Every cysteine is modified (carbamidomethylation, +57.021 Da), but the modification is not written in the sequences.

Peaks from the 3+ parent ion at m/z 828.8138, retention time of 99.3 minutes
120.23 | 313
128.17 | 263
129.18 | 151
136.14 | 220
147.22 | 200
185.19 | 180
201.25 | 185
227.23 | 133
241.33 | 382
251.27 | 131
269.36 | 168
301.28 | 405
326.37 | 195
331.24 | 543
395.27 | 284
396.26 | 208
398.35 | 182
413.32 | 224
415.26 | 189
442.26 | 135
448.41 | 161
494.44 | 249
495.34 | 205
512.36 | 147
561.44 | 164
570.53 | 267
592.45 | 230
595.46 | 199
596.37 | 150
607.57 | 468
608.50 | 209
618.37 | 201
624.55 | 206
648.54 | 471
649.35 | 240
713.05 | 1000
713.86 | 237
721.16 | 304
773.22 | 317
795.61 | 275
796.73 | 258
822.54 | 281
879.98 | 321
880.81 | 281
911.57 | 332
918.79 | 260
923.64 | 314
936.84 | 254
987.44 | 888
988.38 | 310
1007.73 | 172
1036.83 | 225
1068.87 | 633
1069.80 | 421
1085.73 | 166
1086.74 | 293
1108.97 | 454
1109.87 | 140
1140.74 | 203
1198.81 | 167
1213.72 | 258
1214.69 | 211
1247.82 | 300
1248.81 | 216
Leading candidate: [+42.0106]-LLGSVTIANGGVLPNIHQTLLPSK, more likely than not
Peak labels: 128.17 -> a1 | 147.22 -> y1 | 241.33 -> a2 | 251.27 -> b2-H2O | 269.36 -> b2 | 326.37 -> b3 | 331.24 -> y3 | 395.27 -> b4-H2O | 413.32 -> b4 | 494.44 -> b5-H2O | 512.36 -> b5 | 595.46 -> b6-H2O | 624.55 -> y11 2+ | 879.98 -> y17 2+ | 911.57 -> b9 | 923.64 -> y8 | 936.84 -> y18 2+ | 987.44 -> y19 2+ | 1036.83 -> y20 2+ or y9 | 1068.87 -> b21-H2O 2+ | 1108.97 -> y22 2+ | 1247.82 -> y11 | 1248.81 -> y11 iso1

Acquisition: This one is from Arabidopsis thaliana. Sample details: material: seedlings; time: 10 days old. Proteolysis: trypsin. Analysis was carried out on Orbitrap Fusion. Expect fragment mass errors of up to 0.5 m/z.